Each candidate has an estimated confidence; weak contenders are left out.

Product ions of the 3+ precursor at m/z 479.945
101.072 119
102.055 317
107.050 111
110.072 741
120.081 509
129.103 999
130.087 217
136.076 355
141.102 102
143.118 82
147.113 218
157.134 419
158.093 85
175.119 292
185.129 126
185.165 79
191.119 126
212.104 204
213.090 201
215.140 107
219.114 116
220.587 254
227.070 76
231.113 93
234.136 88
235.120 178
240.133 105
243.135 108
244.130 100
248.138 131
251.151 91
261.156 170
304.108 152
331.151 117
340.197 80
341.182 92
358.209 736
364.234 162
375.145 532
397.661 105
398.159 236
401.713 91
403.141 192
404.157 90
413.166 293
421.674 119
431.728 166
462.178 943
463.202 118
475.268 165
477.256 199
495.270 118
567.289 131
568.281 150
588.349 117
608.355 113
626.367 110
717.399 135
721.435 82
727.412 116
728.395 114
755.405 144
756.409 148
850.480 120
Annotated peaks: 101.072 imm. Q | 102.055 imm. E | 110.072 imm. H | 120.081 imm. F | 129.103 y1-H2O | 130.087 y1-NH3 | 147.113 y1 | 240.133 b2-NH3 | 244.130 y2-NH3 | 248.138 y4^2+ | 261.156 y2 | 340.197 y3-H2O | 341.182 y3-NH3 | 358.209 y3 | 364.234 int. ILH | 475.268 b4 | 477.256 y4-H2O | 495.270 y4 | 588.349 b5 | 608.355 y5 | 717.399 b6 | 721.435 y6 | 850.480 y7
Likeliest peptide: KQFALEILHPNK [secure, 99%]
Chemical formula: C67H108N18O17; Calculated mass: 1436.8140 Da; Intensity explained: 44%; Species: Plasmodium falciparum

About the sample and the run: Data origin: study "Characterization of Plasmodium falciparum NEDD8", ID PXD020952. This one is from Plasmodium falciparum D10. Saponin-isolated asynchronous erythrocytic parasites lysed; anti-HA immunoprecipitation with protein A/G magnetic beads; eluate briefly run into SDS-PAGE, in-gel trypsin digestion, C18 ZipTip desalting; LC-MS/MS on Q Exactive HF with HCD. The sample: strain: D10; material: asexual erythrocytic stage parasites (saponin-isolated); genotype: expressing HA-tagged PfNEDD8; treatment: anti-HA immunoprecipitation; medium: RPMI1640-albumax in human erythrocytes; time: asynchronous culture; extract: anti-HA immunoprecipitate, in-gel trypsin digest. Proteins were digested with trypsin. Setup: Q Exactive HF, HCD.